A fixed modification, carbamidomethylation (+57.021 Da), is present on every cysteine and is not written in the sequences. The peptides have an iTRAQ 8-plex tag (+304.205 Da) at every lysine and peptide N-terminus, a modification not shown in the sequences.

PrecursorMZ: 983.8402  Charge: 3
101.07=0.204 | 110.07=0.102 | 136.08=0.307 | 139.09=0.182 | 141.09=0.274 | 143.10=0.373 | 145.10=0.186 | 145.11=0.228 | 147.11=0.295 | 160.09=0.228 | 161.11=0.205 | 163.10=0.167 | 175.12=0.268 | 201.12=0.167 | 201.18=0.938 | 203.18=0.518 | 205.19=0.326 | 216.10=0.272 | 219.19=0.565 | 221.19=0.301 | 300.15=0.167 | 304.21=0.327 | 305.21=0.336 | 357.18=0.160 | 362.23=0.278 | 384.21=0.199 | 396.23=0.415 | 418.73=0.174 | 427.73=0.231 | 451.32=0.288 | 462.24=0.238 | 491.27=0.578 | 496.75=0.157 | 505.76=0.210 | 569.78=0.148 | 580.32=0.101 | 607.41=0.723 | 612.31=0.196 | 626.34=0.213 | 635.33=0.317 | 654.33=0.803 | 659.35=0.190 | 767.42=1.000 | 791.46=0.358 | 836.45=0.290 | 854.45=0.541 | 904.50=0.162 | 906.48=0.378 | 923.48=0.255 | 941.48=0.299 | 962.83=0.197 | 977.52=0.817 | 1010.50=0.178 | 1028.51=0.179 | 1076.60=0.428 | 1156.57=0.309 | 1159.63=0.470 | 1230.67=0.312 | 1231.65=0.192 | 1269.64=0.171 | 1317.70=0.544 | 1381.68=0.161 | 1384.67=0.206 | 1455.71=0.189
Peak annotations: 175.12 -> y1+ | 607.41 -> y2+ | 304.21 -> y2++ | 791.46 -> y4+ | 396.23 -> y4++ | 906.48 -> y5+ | 977.52 -> y6+ | 1076.60 -> y7+ | 612.31 -> y8++ | 1381.68 -> y10+ | 362.23 -> b1+ | 491.27 -> b2+ | 654.33 -> b3+ | 767.42 -> b4+ | 854.45 -> b5+ | 941.48 -> b6+ | 1028.51 -> b7+ | 1156.57 -> b8+ | 1269.64 -> b9+ | 1384.67 -> b10+ | 1455.71 -> b11+ | 1159.63 -> y8-CH4SO+ | 580.32 -> y8-CH4SO++ | 1230.67 -> y9-CH4SO+ | 1317.70 -> y10-CH4SO+ | 836.45 -> b5-H2O+ | 923.48 -> b6-H2O+ | 1010.50 -> b7-H2O+ | 626.34 -> a3+ | 201.12 -> internal-LS | 216.10 -> internal-SQ | 300.15 -> internal-LDA | 357.18 -> internal-QLD | 101.07 -> Imm-Q | 136.08 -> Imm-Y | 305.21 -> whole tag
First choice: GEYLSSSQLDALSAM(ox)VADSN(-nh3)KR (75%)
Measured neutral mass: 2948.499 Da

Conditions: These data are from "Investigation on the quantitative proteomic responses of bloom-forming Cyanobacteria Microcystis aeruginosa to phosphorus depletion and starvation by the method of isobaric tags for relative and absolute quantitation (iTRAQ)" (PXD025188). Organism of origin: Microcystis aeruginosa. Conditions of this sample: strain: FACHB-905; material: cells; medium: BG-11 with varied phosphorus; time: 7 days; mixed conditions: phosphorus 5.4 mg/L (2 replicates), 0.054 mg/L (3 replicates), 0 mg/L (3 replicates); fraction: SCX fraction 10. Digestion enzyme: trypsin. Spectra from Q Exactive HF, fragmentation method HCD.